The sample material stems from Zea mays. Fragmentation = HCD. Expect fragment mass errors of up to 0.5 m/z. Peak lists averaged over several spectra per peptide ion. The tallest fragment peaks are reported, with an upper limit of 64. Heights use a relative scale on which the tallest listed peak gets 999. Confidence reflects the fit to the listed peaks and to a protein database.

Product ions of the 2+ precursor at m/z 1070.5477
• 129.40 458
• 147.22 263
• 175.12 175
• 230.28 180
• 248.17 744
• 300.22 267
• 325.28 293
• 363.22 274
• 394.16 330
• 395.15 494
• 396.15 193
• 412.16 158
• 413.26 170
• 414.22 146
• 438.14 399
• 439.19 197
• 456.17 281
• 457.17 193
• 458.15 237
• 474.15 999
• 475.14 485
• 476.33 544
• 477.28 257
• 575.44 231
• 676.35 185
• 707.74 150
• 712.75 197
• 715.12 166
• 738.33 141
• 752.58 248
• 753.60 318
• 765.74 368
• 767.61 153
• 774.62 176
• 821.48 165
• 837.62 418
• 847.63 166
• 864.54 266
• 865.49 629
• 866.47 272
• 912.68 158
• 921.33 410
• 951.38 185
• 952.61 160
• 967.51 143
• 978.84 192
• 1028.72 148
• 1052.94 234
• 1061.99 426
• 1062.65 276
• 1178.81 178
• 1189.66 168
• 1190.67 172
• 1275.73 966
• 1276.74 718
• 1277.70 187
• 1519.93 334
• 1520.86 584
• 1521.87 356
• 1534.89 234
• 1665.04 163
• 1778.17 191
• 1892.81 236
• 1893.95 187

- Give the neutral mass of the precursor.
  Take the m/z, subtract 1.00728, multiply what remains by 2, and you get 2139.081 Da.

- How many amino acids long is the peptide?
  20 amino acid residues.

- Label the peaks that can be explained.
  y1 (147.22); y2 (248.17); y3 (363.22); y4 (476.33); y5 (575.44); y6 (676.35); y8 (864.54); y11 (1178.81); y12 (1275.73); y17^2 (921.33); y18^2 (978.84); b3 (300.22); b4 (413.26); b8 (865.49); b11 (1189.66); y2-H2O (230.28); precursor-H2O^2 (1061.99); b8+i (866.47)

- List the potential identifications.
  IADLNSNHPNISSTTVLDTK
Estimated probability: 99%
Competing matches: -

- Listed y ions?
  y1, y2, y3, y4, y5, y6, y8, y11, y12, y17 and y18.

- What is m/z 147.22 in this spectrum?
  m/z 147.22 is identified as y1, representing the last residue (K), charge 1+.